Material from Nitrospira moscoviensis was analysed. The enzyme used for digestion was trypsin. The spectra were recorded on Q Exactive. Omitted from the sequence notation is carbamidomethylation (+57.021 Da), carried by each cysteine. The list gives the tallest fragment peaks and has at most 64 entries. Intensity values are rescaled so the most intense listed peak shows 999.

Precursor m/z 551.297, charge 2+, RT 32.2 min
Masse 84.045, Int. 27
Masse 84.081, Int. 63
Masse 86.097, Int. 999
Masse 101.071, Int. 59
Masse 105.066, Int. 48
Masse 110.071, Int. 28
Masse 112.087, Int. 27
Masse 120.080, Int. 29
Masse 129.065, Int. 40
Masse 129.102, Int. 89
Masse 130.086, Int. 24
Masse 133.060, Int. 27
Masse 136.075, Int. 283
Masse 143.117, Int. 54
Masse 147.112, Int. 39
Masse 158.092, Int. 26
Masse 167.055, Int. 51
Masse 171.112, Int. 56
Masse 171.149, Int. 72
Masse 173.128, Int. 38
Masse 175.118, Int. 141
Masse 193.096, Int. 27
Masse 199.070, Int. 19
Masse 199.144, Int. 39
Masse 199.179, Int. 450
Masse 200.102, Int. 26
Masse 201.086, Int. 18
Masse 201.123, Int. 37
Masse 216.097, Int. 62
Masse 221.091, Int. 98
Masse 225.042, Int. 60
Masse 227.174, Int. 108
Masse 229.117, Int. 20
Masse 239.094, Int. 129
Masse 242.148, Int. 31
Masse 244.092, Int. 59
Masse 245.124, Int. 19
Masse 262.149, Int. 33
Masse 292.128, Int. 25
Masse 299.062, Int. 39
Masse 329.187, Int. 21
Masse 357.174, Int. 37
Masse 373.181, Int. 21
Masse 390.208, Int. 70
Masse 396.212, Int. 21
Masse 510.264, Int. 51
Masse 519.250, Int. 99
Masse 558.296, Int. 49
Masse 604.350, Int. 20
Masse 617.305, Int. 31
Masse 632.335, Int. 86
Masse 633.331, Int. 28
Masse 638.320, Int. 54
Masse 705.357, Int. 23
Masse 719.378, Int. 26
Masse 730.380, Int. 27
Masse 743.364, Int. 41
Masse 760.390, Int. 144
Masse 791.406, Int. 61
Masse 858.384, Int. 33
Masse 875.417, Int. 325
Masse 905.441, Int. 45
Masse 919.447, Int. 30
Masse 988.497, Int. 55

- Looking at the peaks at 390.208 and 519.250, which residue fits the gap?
  Spacing 129.042 -> glutamate (E), residue mass 129.043.

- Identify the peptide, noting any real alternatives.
  IIDQLEQSR - very strong

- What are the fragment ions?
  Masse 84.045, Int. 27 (imm E-H2O)
Masse 84.081, Int. 63 (?)
Masse 86.097, Int. 999 (imm L/I)
Masse 101.071, Int. 59 (imm Q)
Masse 105.066, Int. 48 (?)
Masse 110.071, Int. 28 (?)
Masse 112.087, Int. 27 (imm R-NH3)
Masse 120.080, Int. 29 (?)
Masse 129.065, Int. 40 (?)
Masse 129.102, Int. 89 (?)
Masse 130.086, Int. 24 (?)
Masse 133.060, Int. 27 (?)
Masse 136.075, Int. 283 (?)
Masse 143.117, Int. 54 (?)
Masse 147.112, Int. 39 (?)
Masse 158.092, Int. 26 (y(1)-NH3)
Masse 167.055, Int. 51 (?)
Masse 171.112, Int. 56 (?)
Masse 171.149, Int. 72 (?)
Masse 173.128, Int. 38 (?)
Masse 175.118, Int. 141 (y(1))
Masse 193.096, Int. 27 (?)
Masse 199.070, Int. 19 (?)
Masse 199.144, Int. 39 (?)
Masse 199.179, Int. 450 (a(2))
Masse 200.102, Int. 26 (?)
Masse 201.086, Int. 18 (?)
Masse 201.123, Int. 37 (int ID-CO)
Masse 216.097, Int. 62 (int QS)
Masse 221.091, Int. 98 (?)
Masse 225.042, Int. 60 (?)
Masse 227.174, Int. 108 (b(2))
Masse 229.117, Int. 20 (int ID)
Masse 239.094, Int. 129 (?)
Masse 242.148, Int. 31 (int QL)
Masse 244.092, Int. 59 (int DQ)
Masse 245.124, Int. 19 (y(2)-NH3)
Masse 262.149, Int. 33 (y(2))
Masse 292.128, Int. 25 (?)
Masse 299.062, Int. 39 (?)
Masse 329.187, Int. 21 (?)
Masse 357.174, Int. 37 (int IDQ)
Masse 373.181, Int. 21 (y(3)-NH3)
Masse 390.208, Int. 70 (y(3))
Masse 396.212, Int. 21 (?)
Masse 510.264, Int. 51 (?)
Masse 519.250, Int. 99 (y(4))
Masse 558.296, Int. 49 (?)
Masse 604.350, Int. 20 (?)
Masse 617.305, Int. 31 (?)
Masse 632.335, Int. 86 (y(5))
Masse 633.331, Int. 28 (?)
Masse 638.320, Int. 54 (?)
Masse 705.357, Int. 23 (?)
Masse 719.378, Int. 26 (?)
Masse 730.380, Int. 27 (?)
Masse 743.364, Int. 41 (y(6)-NH3)
Masse 760.390, Int. 144 (y(6))
Masse 791.406, Int. 61 (?)
Masse 858.384, Int. 33 (y(7)-NH3)
Masse 875.417, Int. 325 (y(7))
Masse 905.441, Int. 45 (?)
Masse 919.447, Int. 30 (?)
Masse 988.497, Int. 55 (y(8))

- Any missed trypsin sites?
  Missed sites: 0.